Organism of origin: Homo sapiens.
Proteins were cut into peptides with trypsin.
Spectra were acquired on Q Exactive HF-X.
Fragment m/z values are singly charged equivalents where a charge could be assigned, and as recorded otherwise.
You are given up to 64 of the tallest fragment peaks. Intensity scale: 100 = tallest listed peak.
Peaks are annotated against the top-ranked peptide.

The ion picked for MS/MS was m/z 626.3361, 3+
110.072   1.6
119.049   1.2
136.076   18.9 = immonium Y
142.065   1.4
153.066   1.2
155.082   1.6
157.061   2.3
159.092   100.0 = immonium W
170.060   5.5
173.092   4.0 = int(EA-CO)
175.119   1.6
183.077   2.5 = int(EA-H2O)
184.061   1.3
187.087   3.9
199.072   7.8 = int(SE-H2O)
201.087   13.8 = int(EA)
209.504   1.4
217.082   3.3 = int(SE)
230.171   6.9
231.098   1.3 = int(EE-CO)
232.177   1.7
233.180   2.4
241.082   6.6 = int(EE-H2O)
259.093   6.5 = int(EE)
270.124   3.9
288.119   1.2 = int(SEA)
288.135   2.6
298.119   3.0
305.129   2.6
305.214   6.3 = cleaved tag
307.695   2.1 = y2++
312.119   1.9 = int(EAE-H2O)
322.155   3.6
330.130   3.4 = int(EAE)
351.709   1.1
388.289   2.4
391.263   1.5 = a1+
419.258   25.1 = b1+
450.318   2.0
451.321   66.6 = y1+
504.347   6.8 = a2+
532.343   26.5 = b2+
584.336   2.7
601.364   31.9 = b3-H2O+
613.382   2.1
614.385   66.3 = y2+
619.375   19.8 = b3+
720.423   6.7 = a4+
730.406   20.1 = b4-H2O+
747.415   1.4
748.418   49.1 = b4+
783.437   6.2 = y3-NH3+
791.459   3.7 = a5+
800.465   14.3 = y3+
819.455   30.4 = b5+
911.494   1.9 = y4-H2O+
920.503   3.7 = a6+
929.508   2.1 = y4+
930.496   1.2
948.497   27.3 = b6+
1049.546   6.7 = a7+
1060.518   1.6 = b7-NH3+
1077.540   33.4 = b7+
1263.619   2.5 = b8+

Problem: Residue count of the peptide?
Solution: The peptide has 10 residues.

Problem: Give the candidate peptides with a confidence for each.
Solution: [+304.2071]-NISEAEEWYK[+304.2071]
Match confidence: 99%
Also possible: none close

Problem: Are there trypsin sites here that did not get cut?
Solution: Missed cleavages: none.